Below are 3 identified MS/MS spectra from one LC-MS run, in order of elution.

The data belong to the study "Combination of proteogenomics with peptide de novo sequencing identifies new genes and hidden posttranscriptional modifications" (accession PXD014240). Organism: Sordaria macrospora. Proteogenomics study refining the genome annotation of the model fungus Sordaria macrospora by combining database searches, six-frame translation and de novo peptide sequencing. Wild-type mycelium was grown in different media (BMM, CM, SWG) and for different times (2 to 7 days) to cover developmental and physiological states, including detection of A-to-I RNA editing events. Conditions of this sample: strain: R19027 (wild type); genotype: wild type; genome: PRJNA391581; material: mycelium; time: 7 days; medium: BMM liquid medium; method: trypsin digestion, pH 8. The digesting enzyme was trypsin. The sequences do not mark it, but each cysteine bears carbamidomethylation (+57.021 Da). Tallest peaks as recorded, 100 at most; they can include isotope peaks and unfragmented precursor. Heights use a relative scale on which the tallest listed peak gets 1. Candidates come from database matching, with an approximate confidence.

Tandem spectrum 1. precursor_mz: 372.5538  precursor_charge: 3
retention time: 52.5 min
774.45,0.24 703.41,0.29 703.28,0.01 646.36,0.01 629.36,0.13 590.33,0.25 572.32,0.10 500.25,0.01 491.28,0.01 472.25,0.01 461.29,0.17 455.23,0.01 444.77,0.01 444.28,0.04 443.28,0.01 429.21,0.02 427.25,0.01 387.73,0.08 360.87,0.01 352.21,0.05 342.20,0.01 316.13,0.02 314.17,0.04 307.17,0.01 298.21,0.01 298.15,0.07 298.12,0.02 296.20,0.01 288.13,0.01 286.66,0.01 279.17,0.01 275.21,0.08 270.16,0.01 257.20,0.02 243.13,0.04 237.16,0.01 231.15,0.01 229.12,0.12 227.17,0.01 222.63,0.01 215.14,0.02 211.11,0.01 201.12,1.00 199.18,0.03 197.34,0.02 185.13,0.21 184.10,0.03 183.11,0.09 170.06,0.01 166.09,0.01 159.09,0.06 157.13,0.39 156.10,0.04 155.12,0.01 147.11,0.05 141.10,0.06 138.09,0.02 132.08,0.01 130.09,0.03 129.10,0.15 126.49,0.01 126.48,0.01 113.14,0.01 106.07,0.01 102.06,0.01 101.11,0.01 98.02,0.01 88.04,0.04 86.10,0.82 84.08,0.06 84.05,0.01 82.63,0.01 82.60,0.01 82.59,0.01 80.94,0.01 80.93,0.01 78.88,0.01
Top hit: DLLAIEWKK - 99%
Modified residues: none | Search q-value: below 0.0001
Matched peaks:
Imm-E-H2O	84.05
Imm-K-NH3	84.08
Imm-L/I	86.10
a1	88.04
Imm-K	101.11
Imm-E	102.06
y1-H2O	129.10
y1-NH3	130.09
y1	147.11
internal-LA-CO	157.13
Imm-W	159.09
internal-LA	185.13
internal-LL-CO	199.18
a2	201.12
b2-H2O	211.11
internal-IE-CO	215.14
y3-NH3^2	222.63
internal-LL	227.17
b2	229.12
y3^2	231.15
internal-IE	243.13
y2-H2O	257.20
y2	275.21
y4-H2O^2	286.66
internal-EW-CO	288.13
internal-EW-H2O	298.12
internal-LLA	298.21
internal-AIE	314.17
internal-EW	316.13
b3	342.20
y5^2	352.21
y6^2	387.73
internal-LAIE	427.25
internal-IEW	429.21
y3-H2O	443.28
y3	461.29
internal-AIEW	500.25
y4-H2O	572.32
y4	590.33
y5	703.41
y6	774.45

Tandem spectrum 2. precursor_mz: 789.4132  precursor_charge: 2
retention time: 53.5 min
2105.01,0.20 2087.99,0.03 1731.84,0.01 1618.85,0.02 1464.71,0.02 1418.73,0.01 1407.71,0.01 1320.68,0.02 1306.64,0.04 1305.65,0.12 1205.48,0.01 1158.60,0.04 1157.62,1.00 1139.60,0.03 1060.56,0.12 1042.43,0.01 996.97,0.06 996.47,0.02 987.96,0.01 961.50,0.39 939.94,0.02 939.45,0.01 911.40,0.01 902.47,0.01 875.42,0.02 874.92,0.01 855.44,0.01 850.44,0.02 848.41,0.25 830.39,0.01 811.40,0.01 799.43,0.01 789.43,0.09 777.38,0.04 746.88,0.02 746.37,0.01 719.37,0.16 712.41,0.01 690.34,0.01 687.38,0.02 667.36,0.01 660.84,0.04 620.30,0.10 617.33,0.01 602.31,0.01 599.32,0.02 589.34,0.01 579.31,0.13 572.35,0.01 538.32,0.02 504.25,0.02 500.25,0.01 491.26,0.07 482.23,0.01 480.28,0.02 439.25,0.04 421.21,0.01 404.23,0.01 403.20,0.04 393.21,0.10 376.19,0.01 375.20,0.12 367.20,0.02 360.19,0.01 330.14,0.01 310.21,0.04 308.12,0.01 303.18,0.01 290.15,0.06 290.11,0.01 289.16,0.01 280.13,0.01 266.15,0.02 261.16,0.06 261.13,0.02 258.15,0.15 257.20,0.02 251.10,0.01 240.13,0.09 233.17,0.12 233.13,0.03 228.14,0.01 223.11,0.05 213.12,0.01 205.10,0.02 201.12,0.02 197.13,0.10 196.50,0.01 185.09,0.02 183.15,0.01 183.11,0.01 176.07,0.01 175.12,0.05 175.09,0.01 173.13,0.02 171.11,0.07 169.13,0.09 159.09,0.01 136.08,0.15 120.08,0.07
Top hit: LGSYPVLEVESTGAR - 99%
Modified residues: none | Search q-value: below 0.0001
Matched peaks:
Imm-Y	136.08
internal-PV-CO	169.13
b2	171.11
y1	175.12
internal-PV	197.13
internal-SY-CO	223.11
b3-H2O	240.13
internal-SY	251.10
b3	258.15
internal-YP	261.13
internal-GSY-H2O	290.11
y3	303.18
internal-GSY	308.12
internal-PVL	310.21
y7^2	360.19
a4	393.21
b4-H2O	403.20
y4	404.23
b4	421.21
internal-PVLE	439.25
y5	491.26
b5-H2O	500.25
internal-PVLEV	538.32
y11^2	579.31
a6	589.34
b6-H2O	599.32
b6	617.33
y6	620.30
y12^2	660.84
internal-PVLEVE	667.36
b7-H2O	712.41
y7	719.37
y8-H2O	830.39
y8	848.41
y9	961.50
y10	1060.56
y11-H2O	1139.60
y11	1157.62
y12	1320.68
y13	1407.71

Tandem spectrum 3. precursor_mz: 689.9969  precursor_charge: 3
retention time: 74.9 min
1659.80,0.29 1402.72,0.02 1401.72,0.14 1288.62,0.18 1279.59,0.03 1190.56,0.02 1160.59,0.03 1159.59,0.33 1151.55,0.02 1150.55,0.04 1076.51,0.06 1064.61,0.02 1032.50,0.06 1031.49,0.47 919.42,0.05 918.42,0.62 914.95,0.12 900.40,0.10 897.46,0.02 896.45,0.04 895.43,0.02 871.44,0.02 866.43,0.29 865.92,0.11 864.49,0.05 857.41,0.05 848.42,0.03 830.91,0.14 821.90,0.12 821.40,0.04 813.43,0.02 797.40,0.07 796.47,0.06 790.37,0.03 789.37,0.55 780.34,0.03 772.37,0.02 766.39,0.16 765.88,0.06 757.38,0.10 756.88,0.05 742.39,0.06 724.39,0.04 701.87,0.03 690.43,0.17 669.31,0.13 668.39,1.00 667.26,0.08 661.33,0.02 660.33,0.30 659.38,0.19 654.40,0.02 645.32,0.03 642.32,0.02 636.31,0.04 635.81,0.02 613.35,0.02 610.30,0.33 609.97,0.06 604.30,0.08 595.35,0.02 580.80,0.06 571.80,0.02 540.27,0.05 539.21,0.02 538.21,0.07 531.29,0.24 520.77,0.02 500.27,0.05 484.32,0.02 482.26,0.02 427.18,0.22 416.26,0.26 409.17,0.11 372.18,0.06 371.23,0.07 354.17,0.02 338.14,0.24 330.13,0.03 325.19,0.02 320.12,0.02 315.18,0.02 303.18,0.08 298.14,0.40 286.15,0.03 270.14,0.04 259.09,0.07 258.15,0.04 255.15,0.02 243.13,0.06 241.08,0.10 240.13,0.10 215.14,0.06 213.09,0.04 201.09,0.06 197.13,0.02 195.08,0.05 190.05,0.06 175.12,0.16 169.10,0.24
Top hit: [-17.0265]-QEPAEELEKLEEEDLQR - 99%
Modified residues: cyclisation to pyroglutamate on the N-terminus | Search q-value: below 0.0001
Matched peaks:
internal-PA	169.10
y1	175.12
internal-AE	201.09
a2	213.09
internal-EL-CO	215.14
internal-EK-H2O	240.13
b2	241.08
internal-EL	243.13
internal-EK	258.15
internal-EE	259.09
y2-NH3	286.15
internal-EPA	298.14
y2	303.18
b3-H2O	320.12
internal-AEE	330.13
b3	338.14
internal-LEK	371.23
internal-EEL	372.18
b4	409.17
y3	416.26
internal-EPAE	427.18
internal-LEKL	484.32
internal-ELEK	500.27
y4	531.29
b5	538.21
b5 M+1	539.21
internal-PAEEL	540.27
y15^3	609.97
y10-H2O^2	635.81
y10-NH3^2	636.31
y5-H2O	642.32
y5	660.33
y5 M+1	661.33
b6	667.26
internal-PAEELE	669.31
y12-H2O^2	756.88
y12-NH3^2	757.38
y12^2	765.88
b7	780.34
y6	789.37
y6 M+1	790.37
y13-H2O^2	821.40
y13-NH3^2	821.90
y14-NH3^2	857.41
y14^2	865.92
y7-H2O	900.40
y7	918.42
y7 M+1	919.42
y8	1031.49
y8 M+1	1032.50
b10	1150.55
b10 M+1	1151.55
y9	1159.59
y9 M+1	1160.59
b11	1279.59
y10	1288.62
y11	1401.72
y11 M+1	1402.72
y13	1659.80